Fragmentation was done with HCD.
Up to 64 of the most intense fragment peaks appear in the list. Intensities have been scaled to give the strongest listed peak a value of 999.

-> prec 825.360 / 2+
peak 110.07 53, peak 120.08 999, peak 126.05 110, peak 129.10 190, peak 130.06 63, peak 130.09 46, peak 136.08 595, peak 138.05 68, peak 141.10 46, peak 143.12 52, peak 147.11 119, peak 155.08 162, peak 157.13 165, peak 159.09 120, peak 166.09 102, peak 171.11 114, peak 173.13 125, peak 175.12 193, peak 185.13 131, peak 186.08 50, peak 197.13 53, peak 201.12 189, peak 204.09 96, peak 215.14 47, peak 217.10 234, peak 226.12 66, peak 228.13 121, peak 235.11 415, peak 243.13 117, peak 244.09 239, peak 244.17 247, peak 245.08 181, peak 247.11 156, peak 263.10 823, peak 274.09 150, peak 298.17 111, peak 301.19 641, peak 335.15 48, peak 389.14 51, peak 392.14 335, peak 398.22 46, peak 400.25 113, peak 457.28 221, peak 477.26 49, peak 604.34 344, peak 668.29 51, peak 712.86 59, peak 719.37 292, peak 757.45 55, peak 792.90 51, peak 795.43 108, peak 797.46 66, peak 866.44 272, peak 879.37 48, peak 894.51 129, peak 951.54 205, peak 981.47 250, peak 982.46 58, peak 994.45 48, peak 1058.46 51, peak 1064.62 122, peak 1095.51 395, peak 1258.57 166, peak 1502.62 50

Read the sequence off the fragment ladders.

Neutral precursor mass: 1648.705 Da, from m/z 825.360 at charge 2+.

Here is the y series, read from the C-terminus and starting from water plus a proton (19.018):
y1 147.11: +128.09 = K
y2 244.17: +97.06 = P
y3 301.19: +57.02 = G
y4 400.25: +99.06 = V
y5 457.28: +57.03 = G
y6 604.34: +147.06 = F
y7 719.37: +115.03 = D
y8 866.44: +147.07 = F
y9 981.47: +115.03 = D
y10 1095.51: +114.04 = N
y11 1258.57: +163.06 = Y
y13 1502.62: +244.05 = a gap that fits D + E (order open)
MH+ minus the last y ion: 147.09 = F

b ladder, read from the N-terminal end, beginning with a proton (1.007):
b2 263.10: +262.09 = a gap that fits D + F, or M + M (order open)
b3 392.14: +129.04 = E

Given the precursor mass, the b ion at 263.10 and the y ion at 1502.62 break bonds that are 115.00 apart: D

The peptide matched here is FDEYNDFDFGVGPK; its mass is calculated as 1648.705 Da.

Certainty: high
Identified fragments:
| m/z | ion |
|---|---|
| 147.11 | y1 |
| 244.17 | y2 |
| 301.19 | y3 |
| 400.25 | y4 |
| 457.28 | y5 |
| 604.34 | y6 |
| 719.37 | y7 |
| 866.44 | y8 |
| 981.47 | y9 |
| 1095.51 | y10 |
| 1258.57 | y11 |
| 1502.62 | y13 |
| 263.10 | b2 |
| 392.14 | b3 |
| 129.10 | y1-H2O |
| 130.09 | y1-NH3 |
| 235.11 | a2 |
| 155.08 | int GP |
| 245.08 | int DE |
| 120.08 | Imm-F |
| 136.08 | Imm-Y |